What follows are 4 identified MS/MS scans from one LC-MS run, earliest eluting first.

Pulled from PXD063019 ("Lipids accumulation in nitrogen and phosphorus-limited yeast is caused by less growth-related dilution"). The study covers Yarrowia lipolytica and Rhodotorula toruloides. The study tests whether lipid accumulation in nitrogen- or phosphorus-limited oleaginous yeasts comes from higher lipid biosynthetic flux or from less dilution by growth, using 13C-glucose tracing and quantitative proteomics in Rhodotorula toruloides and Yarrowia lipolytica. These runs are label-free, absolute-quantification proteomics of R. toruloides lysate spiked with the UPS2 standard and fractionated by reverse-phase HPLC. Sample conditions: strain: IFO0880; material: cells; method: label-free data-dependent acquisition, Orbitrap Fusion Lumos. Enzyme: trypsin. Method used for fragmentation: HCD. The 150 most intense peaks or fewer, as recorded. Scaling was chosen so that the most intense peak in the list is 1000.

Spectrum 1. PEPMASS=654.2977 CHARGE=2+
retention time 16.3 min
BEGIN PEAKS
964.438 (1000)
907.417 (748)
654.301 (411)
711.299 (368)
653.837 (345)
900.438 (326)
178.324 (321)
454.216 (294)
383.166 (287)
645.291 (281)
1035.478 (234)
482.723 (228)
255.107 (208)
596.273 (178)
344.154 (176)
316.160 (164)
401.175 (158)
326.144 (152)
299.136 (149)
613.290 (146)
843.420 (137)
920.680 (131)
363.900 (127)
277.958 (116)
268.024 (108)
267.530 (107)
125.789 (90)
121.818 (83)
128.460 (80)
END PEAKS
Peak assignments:
  596.273 y6
  711.299 y7
  907.417 y9
  454.216 y9 2+
  964.438 y10
  482.723 y10 2+
  1035.478 y11
  344.154 b5
  401.175 b6
  843.420 y9-CH4SO
  900.438 y10-CH4SO
  255.107 b4-H2O
  326.144 b5-H2O
  383.166 b6-H2O
  316.160 a5
  645.291 prec-H2O 2+
  654.301 prec 2+
Best match: AGSGAGPVDTGGM[+15.9949]SK (prob. 0.90)
Mass error: -1.1 ppm
Order not shown by the fragments: A1-G4, P7-V8, T10-K15

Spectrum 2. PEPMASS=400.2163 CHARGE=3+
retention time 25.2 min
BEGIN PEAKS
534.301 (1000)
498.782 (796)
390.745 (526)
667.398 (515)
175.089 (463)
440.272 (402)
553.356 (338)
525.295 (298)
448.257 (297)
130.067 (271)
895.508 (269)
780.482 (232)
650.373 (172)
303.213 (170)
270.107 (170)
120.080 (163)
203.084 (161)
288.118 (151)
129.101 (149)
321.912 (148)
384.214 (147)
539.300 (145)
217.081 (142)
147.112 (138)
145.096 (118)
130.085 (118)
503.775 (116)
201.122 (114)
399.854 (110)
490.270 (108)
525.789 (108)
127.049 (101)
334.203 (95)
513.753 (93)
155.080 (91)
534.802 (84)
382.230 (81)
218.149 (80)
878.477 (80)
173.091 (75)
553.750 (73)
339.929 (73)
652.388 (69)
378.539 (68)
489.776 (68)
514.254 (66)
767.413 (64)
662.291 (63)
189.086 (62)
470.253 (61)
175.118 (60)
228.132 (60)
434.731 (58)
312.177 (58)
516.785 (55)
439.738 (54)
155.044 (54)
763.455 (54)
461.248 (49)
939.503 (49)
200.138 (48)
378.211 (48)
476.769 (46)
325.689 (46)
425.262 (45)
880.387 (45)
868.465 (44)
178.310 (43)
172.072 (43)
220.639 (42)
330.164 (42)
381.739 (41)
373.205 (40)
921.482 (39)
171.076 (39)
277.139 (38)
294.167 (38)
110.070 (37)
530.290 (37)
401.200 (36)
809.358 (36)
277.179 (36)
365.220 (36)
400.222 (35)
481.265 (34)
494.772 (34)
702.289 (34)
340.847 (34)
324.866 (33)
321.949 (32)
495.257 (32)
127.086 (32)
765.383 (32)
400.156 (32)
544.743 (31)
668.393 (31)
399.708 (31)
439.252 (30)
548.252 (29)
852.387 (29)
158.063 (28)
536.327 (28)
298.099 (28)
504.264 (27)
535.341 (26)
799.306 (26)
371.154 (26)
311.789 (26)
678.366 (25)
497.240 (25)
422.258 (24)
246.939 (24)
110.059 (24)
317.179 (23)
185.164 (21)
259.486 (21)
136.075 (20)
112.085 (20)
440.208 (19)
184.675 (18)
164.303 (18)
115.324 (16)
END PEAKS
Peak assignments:
  147.112 y1
  303.213 y2
  440.272 y3
  220.639 y3 2+
  553.356 y4
  277.179 y4 2+
  667.398 y5
  334.203 y5 2+
  780.482 y6
  390.745 y6 2+
  895.508 y7
  448.257 y7 2+
  498.782 y8 2+
  534.301 y9 2+
  203.084 b2
  129.101 y1-H2O
  130.085 y1-NH3
  422.258 y3-H2O
  536.327 y4-NH3
  650.373 y5-NH3
  325.689 y5-NH3 2+
  763.455 y6-NH3
  382.230 y6-NH3 2+
  878.477 y7-NH3
  439.252 y7-H2O 2+
  489.776 y8-H2O 2+
  490.270 y8-NH3 2+
  525.295 y9-H2O 2+
  525.789 y9-NH3 2+
  440.208 b8-NH3 2+
  175.089 a2
  145.096 internal AT-CO
  155.080 internal AT-H2O
  173.091 internal AT
  189.086 internal TD-CO
  200.138 internal LN-CO
  217.081 internal TD
  228.132 internal LN
  270.107 internal ATD-H2O
  288.118 internal ATD
  294.167 internal HR
  330.164 internal TDL
  401.200 internal ATDL
  110.070 immonium H
  112.085 immonium R-NH3
  534.802 y9 2+ M+1
Best match: MATDLNLHRK (prob. 0.99)
Mass error: -1.5 ppm
Order not shown by the fragments: none

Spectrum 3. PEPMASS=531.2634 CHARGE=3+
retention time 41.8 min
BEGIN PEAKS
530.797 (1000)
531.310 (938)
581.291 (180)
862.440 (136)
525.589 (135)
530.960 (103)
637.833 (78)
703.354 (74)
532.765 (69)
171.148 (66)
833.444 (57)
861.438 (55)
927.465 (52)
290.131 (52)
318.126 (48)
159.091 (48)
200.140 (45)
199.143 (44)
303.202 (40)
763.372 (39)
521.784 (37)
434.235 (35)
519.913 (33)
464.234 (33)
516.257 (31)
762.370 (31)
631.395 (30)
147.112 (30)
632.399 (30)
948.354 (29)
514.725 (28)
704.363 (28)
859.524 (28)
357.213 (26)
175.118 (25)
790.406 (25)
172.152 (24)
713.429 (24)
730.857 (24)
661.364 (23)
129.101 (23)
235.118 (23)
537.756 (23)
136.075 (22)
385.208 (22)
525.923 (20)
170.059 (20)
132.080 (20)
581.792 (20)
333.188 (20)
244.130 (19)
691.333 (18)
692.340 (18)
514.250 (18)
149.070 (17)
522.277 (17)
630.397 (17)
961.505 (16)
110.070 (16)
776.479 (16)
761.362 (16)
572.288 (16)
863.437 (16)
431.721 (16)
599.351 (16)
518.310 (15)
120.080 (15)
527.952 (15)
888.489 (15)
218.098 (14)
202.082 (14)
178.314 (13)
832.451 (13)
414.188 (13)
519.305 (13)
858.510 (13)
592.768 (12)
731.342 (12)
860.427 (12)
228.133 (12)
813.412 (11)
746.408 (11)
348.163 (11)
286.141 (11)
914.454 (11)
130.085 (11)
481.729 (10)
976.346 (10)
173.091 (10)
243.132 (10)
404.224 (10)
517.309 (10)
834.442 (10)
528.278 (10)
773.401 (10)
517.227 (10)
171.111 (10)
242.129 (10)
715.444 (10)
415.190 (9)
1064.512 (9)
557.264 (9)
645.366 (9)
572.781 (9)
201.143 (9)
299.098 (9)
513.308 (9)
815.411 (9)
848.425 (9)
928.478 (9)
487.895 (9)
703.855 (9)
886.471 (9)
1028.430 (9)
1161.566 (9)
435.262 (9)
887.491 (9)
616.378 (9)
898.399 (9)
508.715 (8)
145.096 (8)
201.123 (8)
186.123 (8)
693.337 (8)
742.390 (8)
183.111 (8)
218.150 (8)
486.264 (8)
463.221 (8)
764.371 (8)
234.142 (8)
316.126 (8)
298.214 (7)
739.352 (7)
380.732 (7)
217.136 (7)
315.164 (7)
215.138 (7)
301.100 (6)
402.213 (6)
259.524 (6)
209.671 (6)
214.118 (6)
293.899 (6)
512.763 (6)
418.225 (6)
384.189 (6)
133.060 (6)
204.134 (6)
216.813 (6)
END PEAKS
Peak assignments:
  175.118 y1
  333.188 y3
  434.235 y4
  661.364 y6
  790.406 y7
  927.465 y8
  464.234 y8 2+
  1064.512 y9
  1161.566 y10
  581.291 y10 2+
  637.833 y11 2+
  703.354 y12 2+
  318.126 b2
  572.288 y10-H2O 2+
  572.781 y10-NH3 2+
  1028.430 b8-NH3
  514.725 b8-NH3 2+
  290.131 a2
  525.589 prec-NH3 3+
  110.070 immonium H
  159.091 immonium W
  525.923 prec-NH3 3+ M+1
  581.792 y10 2+ M+1
  703.855 y12 2+ M+1
Best match: WMIPHHENLTGTR (prob. 0.99)
Mass error: -2.6 ppm
Order not shown by the fragments: N8-L9, G11-T12

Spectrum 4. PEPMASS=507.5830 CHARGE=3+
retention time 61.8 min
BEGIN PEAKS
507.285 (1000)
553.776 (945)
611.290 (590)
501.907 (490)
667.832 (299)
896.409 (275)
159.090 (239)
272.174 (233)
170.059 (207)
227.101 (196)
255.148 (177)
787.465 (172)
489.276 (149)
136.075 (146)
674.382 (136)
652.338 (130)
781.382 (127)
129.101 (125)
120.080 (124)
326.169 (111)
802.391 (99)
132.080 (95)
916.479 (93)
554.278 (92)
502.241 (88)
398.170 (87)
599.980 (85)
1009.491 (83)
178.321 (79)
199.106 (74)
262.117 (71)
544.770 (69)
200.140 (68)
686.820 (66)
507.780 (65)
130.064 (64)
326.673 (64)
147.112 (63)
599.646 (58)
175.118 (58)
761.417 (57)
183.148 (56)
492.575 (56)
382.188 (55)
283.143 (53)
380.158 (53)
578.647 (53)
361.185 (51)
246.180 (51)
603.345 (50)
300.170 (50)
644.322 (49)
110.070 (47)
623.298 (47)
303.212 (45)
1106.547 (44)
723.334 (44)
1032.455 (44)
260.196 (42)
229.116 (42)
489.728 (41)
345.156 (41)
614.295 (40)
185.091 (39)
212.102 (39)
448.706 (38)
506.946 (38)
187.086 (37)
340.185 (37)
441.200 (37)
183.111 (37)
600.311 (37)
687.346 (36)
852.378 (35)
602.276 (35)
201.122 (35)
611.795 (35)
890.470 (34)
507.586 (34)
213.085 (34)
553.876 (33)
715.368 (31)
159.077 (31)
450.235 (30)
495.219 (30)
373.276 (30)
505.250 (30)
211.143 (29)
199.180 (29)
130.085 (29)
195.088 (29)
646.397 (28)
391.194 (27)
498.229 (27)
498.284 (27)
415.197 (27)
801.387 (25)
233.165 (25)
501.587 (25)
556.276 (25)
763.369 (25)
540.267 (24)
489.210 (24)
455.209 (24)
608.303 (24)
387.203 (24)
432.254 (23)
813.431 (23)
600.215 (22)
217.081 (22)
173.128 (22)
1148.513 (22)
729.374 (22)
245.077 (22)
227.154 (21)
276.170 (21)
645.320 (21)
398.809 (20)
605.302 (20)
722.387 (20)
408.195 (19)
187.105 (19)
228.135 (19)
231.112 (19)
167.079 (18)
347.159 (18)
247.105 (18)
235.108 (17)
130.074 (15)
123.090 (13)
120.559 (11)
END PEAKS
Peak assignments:
  147.112 y1
  303.212 y2
  432.254 y3
  489.276 y4
  652.338 y5
  781.382 y6
  391.194 y6 2+
  896.409 y7
  448.706 y7 2+
  1009.491 y8
  505.250 y8 2+
  1106.547 y9
  553.776 y9 2+
  611.290 y10 2+
  667.832 y11 2+
  300.170 b2
  415.197 b3
  1032.455 b8
  129.101 y1-H2O
  130.085 y1-NH3
  763.369 y6-H2O
  382.188 y6-H2O 2+
  544.770 y9-H2O 2+
  272.174 a2
  387.203 a3
  501.907 prec-NH3 3+
  507.586 prec 3+
  183.148 internal PL-CO
  185.091 internal DP-CO
  201.122 internal LD-CO
  211.143 internal PL
  213.085 internal DP
  217.081 internal DE-CO
  229.116 internal LD
  245.077 internal DE
  326.169 internal LDP
  441.200 internal DPLD
  455.209 internal PLDE
  136.075 immonium Y
  159.090 immonium W
  502.241 prec-NH3 3+ M+1
  554.278 y9 2+ M+1
  611.795 y10 2+ M+1
Best match: WLDPLDEYGERK (prob. 0.99)
Mass error: -2.3 ppm
Order not shown by the fragments: none